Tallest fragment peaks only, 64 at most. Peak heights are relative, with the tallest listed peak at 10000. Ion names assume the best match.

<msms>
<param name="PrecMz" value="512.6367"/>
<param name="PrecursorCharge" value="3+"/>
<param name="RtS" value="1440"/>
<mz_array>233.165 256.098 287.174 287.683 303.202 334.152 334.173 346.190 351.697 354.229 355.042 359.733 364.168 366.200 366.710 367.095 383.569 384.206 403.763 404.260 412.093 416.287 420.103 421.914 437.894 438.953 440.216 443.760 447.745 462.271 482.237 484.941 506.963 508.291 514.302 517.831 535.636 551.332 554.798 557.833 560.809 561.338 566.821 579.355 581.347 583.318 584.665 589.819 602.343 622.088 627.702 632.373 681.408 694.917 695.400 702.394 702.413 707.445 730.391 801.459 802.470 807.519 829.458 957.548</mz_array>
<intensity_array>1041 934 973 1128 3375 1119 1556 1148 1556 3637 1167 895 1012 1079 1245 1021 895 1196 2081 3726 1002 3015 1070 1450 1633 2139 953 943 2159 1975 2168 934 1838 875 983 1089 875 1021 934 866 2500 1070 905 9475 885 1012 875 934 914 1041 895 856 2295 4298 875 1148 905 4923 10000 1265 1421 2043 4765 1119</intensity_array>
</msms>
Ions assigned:
mz,ion
303.20,y3 +GVK
416.29,y4 +I
579.36,y5 +Y
707.45,y6 +K
354.23,y6^2
403.76,y7^2 +V
694.92,y12^2
730.39,b6
829.46,b7 +V
957.55,b8 +K
560.81,b9^2 +Y
695.40,b12^2 +IGV
384.21,b3-NH3
702.39,a6
801.46,a7
506.96,precursor-NH3^3
462.27,int(KYIG)
583.32,int(PRSIE)
Possible sequences:
#1 FPRSIEVKYIGVK [99%]
Elemental formula: C73H118N18O18 | Precursor mass error: +0.7 ppm | Bonds covered: 7 of 12 | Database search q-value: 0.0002 | From protein: Transmembrane protein 106B (Tmem106b, Q80X71) | Residues: 118-130 | Taxon: Mus musculus

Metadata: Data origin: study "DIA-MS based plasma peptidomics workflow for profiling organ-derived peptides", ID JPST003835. The sample was prepared from Mus musculus. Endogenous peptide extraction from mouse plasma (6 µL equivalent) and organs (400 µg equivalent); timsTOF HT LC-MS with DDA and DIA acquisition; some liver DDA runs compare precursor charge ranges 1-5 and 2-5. Conditions of this sample: material: kidney; extract: endogenous peptide extract. The spectra come from peptides that were not subjected to protease digestion. Data acquired on timsTOF HT.